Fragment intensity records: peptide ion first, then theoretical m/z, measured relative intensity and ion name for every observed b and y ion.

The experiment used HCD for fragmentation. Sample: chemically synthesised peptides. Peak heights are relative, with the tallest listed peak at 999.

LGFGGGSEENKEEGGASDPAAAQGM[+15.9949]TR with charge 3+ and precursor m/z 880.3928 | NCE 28
-----
- 171.1128   62 b2
- 175.1190   37 y1
- 276.1666   27 y2
- 318.1812   73 b3
- 340.1632   14 y6^2+
- 375.2027   63 b4
- 423.2020   18 y3
- 432.2242   26 b5
- 459.7267   913 y9^2+
- 480.2235   233 y4
- 489.2456   22 b6
- 517.2402   42 y10^2+
- 560.7562   13 y11^2+
- 576.2776   25 b7
- 603.2753   21 b12^2+
- 608.2820   235 y5
- 653.2962   20 y14^2+
- 667.7966   30 b13^2+
- 679.3192   399 y6
- 696.3073   29 b14^2+
- 705.3203   43 b8
- 724.8181   31 b15^2+
- 750.3563   382 y7
- 760.3366   98 b16^2+
- 803.8526   55 b17^2+
- 821.3934   179 y8
- 834.3629   47 b9
- 846.3863   42 y17^2+
- 861.3661   360 b18^2+
- 903.4078   53 y18^2+
- 918.4462   999 y9
- 945.4110   65 b20^2+
- 948.4058   38 b10
- 967.9291   36 y19^2+
- 980.9296   33 b21^2+
- 1032.4503   52 y20^2+
- 1033.4731   150 y10
- 1075.9664   35 y21^2+
- 1076.5007   77 b11
- 1104.4771   69 y22^2+
- 1120.5051   199 y11
- 1132.9878   107 y23^2+
- 1161.4985   194 y24^2+
- 1191.5422   27 y12
- 1205.5433   53 b12
- 1248.5637   34 y13
- 1263.5435   59 y26^2+
- 1305.5852   82 y14
- 1334.5859   90 b13
- 1391.6074   28 b14
- 1434.6278   22 y15
- 1519.6659   31 b16
- 1606.6980   22 b17
- 1721.7249   109 b18
-----

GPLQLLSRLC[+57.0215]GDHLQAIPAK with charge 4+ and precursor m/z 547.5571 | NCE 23
-----
- 147.1128   43 y1
- 155.0815   290 b2
- 268.1656   184 b3
- 315.2027   76 y3
- 370.7369   42 y7^2+
- 396.2242   156 b4
- 433.2664   54 b8^2+
- 439.2664   14 y8^2+
- 483.2540   30 b13^3+
- 489.8084   26 b9^2+
- 493.6014   69 y13^3+
- 499.3239   35 y5
- 520.9487   33 b14^3+
- 522.6121   233 y14^3+
- 525.2905   56 y10^2+
- 560.3068   555 y15^3+
- 563.6349   31 b15^3+
- 587.3139   38 b16^3+
- 598.0015   780 y16^3+
- 598.3344   805 b11^2+
- 605.3058   66 y11^2+
- 622.3923   37 b6
- 625.0086   9 b17^3+
- 627.3824   64 y6
- 640.6876   999 y17^3+
- 661.8479   40 y12^2+
- 678.3823   866 y18^3+
- 724.3774   57 b13^2+
- 739.8984   11 y13^2+
- 740.4665   11 y7
- 839.9565   25 y15^2+
- 880.4672   59 b16^2+
- 896.4985   16 y16^2+
- 937.0093   57 b17^2+
-----

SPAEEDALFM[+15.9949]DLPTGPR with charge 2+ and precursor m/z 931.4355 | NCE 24
-----
- 175.1190   42 y1
- 185.0921   127 b2
- 256.1292   153 b3
- 272.1717   71 y2
- 329.1932   111 y3
- 385.1718   241 b4
- 430.2408   39 y4
- 514.2144   218 b5
- 527.2936   999 y5
- 629.2413   274 b6
- 640.3777   274 y6
- 700.2784   318 b7
- 755.4046   171 y7
- 813.3625   310 b8
- 887.9194   53 y16^2+
- 902.4400   258 y8
- 960.4309   96 b9
- 1049.5084   594 y9
- 1107.4663   34 b10
- 1162.5925   280 y10
- 1222.4933   97 b11
- 1233.6296   149 y11
- 1335.5773   196 b12
- 1348.6566   178 y12
- 1432.6301   43 b13
- 1477.6991   108 y13
- 1606.7417   44 y14
- 1677.7788   41 y15
-----

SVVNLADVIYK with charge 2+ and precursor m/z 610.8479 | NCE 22
-----
- 147.1128   94 y1
- 187.1077   999 b2
- 286.1761   382 b3
- 310.1761   186 y2
- 400.2191   151 b4
- 411.2420   9 y7^2+
- 423.2602   92 y3
- 513.3031   214 b5
- 517.7977   799 y9^2+
- 522.3286   55 y4
- 567.3319   47 y10^2+
- 584.3402   34 b6
- 637.3555   171 y5
- 699.3672   16 b7
- 708.3926   634 y6
- 798.4356   23 b8
- 821.4767   232 y7
- 911.5197   23 b9
- 935.5197   512 y8
- 1034.5880   476 y9
- 1074.5830   11 b10
-----

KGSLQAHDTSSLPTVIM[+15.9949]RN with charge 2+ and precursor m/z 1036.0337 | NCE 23
-----
- 514.2984   146 b5
- 549.2814   107 y4
- 585.3355   256 b6
- 722.3944   284 b7
- 837.4213   693 b8
- 846.4502   603 y7
- 943.4755   322 y17^2+
- 970.0069   348 b18^2+
- 971.9862   999 y18^2+
- 1025.5011   113 b10
- 1133.5983   144 y10
- 1225.6172   281 b12
- 1234.6460   371 y11
-----

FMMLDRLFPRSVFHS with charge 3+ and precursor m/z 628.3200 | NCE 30
-----
- 106.0499   36 y1
- 243.1088   84 y2
- 245.1264   48 y4^2+
- 279.1162   69 b2
- 390.1772   19 y3
- 410.1566   16 b3
- 623.3462   132 y10^2+
- 680.8597   18 y11^2+
- 697.8572   12 b11^2+
- 737.4017   37 y12^2+
- 747.3914   126 b12^2+
- 802.9219   256 y13^2+
- 820.9257   999 b13^2+
- 829.4315   24 y7
- 868.4422   120 y14^2+
- 889.4551   39 b14^2+
-----

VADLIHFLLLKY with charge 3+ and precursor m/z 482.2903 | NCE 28
-----
- 171.1128   659 b2
- 182.0812   320 y1
- 286.1397   349 b3
- 310.1761   730 y2
- 423.2602   252 y3
- 467.2815   367 y7^2+
- 523.8235   149 y8^2+
- 580.3655   419 y9^2+
- 637.8790   433 y10^2+
- 649.4283   230 y5
- 673.3976   999 y11^2+
- 796.4968   270 y6
- 933.5557   555 y7
- 1046.6398   138 y8
-----

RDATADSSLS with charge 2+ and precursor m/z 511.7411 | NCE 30
-----
- 106.0499   105 y1
- 219.1339   234 y2
- 258.1323   8 b5^2+
- 272.1353   10 b2
- 306.1660   12 y3
- 315.6457   156 b6^2+
- 343.1725   21 b3
- 359.1617   29 b7^2+
- 402.6778   10 b8^2+
- 444.2201   69 b4
- 515.2573   153 b5
- 630.2842   220 b6
- 717.3162   143 b7
- 804.3483   999 b8
- 917.4323   84 b9
-----

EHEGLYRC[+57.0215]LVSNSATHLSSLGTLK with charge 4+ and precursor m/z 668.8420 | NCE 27
-----
- 147.1128   297 y1
- 260.1969   90 y2
- 267.1088   517 b2
- 396.1514   205 b3
- 478.2822   301 y9^2+
- 528.8060   76 y10^2+
- 564.3246   67 y11^2+
- 579.7717   92 b9^2+
- 618.3821   115 y6
- 618.9565   88 b16^3+
- 629.3058   181 b10^2+
- 648.6826   110 y18^3+
- 656.6512   149 b17^3+
- 703.0370   165 y19^3+
- 705.4141   454 y7
- 708.3781   351 y14^2+
- 757.9123   168 y15^2+
- 759.7388   384 y21^3+
- 773.3594   127 b13^2+
- 802.7531   999 y22^3+
- 805.0570   87 b22^3+
- 818.4982   256 y8
- 848.4393   63 y23^3+
- 859.4017   122 b15^2+
- 955.5571   64 y9
-----

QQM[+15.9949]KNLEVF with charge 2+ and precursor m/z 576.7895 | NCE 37
-----
- 166.0863   999 y1
- 257.1244   123 b2
- 265.1547   378 y2
- 380.1945   63 b6^2+
- 444.7158   45 b7^2+
- 532.2548   30 b4
- 646.2977   50 b5
- 759.3818   58 b6
- 888.4244   73 b7
-----

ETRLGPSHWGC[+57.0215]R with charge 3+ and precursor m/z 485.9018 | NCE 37
-----
- 175.1190   490 y1
- 327.6821   10 b6^2+
- 335.1496   53 y2
- 358.1583   132 y5^2+
- 387.1987   113 b3
- 392.1711   590 y3
- 439.7276   28 b8^2+
- 450.2007   29 y7^2+
- 478.7114   56 y8^2+
- 535.2534   24 y9^2+
- 557.3042   241 b5
- 578.2504   999 y4
- 663.8278   16 y11^2+
- 715.3093   91 y5
- 741.3890   381 b7
- 802.3413   74 y6
- 878.4479   68 b8
-----

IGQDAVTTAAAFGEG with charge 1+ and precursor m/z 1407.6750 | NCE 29
-----
- 414.1983   529 b4
- 480.2089   409 y5
- 485.2354   562 b5
- 584.3038   899 b6
- 685.3515   348 b7
- 786.3992   355 b8
- 824.3785   365 y9
- 857.4363   731 b9
- 928.4734   746 b10
- 999.5106   999 b11
-----

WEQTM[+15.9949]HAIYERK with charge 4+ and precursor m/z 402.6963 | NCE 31
-----
- 147.1128   224 y1
- 152.1106   85 y2^2+
- 298.1635   136 y4^2+
- 303.2139   200 y2
- 316.1292   29 b2
- 354.7056   47 y5^2+
- 390.2242   116 y6^2+
- 432.2565   297 y3
- 458.7536   422 y7^2+
- 532.2713   82 y8^2+
- 545.2354   213 b4
- 582.7952   109 y9^2+
- 595.3198   999 y4
- 708.4039   418 y5
- 779.4410   336 y6
- 916.4999   97 y7
-----